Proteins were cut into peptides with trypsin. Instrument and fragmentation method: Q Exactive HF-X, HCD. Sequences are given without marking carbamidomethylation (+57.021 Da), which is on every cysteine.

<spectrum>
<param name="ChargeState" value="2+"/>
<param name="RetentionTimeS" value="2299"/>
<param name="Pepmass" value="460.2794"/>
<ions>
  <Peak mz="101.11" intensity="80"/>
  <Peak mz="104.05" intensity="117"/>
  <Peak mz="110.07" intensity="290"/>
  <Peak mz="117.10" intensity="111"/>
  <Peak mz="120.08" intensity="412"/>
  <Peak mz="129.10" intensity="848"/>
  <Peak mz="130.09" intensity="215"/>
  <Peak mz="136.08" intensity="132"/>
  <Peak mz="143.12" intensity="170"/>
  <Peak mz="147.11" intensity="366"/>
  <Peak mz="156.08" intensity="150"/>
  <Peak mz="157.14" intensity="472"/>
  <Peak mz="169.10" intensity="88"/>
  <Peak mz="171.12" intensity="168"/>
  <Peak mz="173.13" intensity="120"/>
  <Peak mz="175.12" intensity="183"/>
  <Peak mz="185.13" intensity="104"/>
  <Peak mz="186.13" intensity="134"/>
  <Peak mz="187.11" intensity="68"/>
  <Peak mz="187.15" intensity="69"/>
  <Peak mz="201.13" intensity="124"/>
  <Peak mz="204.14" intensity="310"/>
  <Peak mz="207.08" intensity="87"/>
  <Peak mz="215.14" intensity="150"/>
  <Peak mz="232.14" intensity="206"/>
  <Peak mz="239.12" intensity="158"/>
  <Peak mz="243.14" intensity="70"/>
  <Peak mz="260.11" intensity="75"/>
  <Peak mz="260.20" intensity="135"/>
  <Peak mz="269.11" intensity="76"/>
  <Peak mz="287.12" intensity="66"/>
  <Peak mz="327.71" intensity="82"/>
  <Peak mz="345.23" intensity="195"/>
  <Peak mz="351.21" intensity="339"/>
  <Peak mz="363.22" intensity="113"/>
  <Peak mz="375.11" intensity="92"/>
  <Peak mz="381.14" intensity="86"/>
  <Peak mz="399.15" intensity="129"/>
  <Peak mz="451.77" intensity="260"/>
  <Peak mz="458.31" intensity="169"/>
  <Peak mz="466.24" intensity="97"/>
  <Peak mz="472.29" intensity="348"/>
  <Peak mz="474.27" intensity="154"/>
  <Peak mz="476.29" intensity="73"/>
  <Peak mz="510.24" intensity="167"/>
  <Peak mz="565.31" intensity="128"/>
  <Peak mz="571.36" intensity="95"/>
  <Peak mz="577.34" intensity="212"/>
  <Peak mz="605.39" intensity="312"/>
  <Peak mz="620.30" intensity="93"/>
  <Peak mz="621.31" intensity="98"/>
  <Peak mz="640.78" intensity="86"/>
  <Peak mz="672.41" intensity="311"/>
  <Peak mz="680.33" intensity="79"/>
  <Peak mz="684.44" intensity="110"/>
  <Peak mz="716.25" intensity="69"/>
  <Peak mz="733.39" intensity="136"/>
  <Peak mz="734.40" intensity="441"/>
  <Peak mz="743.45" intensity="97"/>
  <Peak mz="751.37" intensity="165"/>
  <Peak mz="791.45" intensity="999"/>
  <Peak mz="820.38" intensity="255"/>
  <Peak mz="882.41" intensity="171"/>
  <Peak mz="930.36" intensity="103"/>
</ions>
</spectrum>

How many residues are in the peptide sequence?
8 residues.

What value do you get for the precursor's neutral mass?
Result 918.544 Da; calc: (m/z − 1.00728) × 2.

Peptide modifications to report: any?
No modification to report.

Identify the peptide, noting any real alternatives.
KGEFLIGR - 99%

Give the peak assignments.
a1 = 101.11 | immonium F = 120.08 | b2-NH3 = 169.10 | y1 = 175.12 | b2 = 186.13 | y2 = 232.14 | y3 = 345.23 | precursor-NH3²⁺ = 451.77 | y4 = 458.31 | y5 = 605.39 | y7 = 791.45
Apparently also in the isolation window: VCTHMADVDFGK/3 at m/z 460.55, with y1 = 147.11 | y2 = 204.14 | b2 = 260.11 | y3 = 351.21 | y4 = 466.24 | y5 = 565.31 | y6 = 680.33 | y7 = 751.37 | y8 = 882.41